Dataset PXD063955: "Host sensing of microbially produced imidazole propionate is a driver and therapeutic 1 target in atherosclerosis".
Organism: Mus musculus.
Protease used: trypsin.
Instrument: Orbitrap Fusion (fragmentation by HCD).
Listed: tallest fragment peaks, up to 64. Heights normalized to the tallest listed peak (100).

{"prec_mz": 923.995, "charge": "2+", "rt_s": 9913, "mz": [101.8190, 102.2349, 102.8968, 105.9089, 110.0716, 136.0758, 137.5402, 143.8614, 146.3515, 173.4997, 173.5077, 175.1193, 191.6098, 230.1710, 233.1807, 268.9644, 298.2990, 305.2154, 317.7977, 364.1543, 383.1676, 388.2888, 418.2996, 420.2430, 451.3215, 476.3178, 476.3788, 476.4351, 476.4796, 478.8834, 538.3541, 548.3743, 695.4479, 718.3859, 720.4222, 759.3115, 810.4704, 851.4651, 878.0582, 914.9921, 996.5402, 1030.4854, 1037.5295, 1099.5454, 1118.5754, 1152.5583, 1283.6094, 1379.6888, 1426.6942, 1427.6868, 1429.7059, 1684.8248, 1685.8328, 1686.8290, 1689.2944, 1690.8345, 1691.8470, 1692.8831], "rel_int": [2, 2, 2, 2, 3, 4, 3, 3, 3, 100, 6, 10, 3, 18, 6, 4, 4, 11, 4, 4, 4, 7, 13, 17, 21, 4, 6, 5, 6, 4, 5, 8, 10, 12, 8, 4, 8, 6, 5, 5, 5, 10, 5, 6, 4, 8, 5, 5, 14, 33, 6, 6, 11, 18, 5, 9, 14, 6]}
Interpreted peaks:
305.2154  intact tag
418.2996  b1
451.3215  y1
695.4479  y3
720.4222  b4
810.4704  y4
851.4651  b5
914.9921  precursor-H2O^2
996.5402  y6
1037.5295  b7
1152.5583  b8
1283.6094  b9
1429.7059  y10
Plausible peptides:
1. [+304.2071]-LSSQMADDMLK[+304.2071] (99%)
Modified residues: a TMTpro tag on the N-terminus and a TMTpro tag on K11
Elemental formula: C66[13C]14H137N15[15N]4O25S2
Theoretical neutral mass: 1845.9826 Da
Explained intensity: 21%
Backbone bonds with an ion: 7 of 10
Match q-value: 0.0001
From protein: 2-amino-3-ketobutyrate coenzyme A ligase, mitochondrial (Gcat, O88986)
Position in protein: 355-365
Taxon: Mus musculus
Observed mass: 1845.975 Da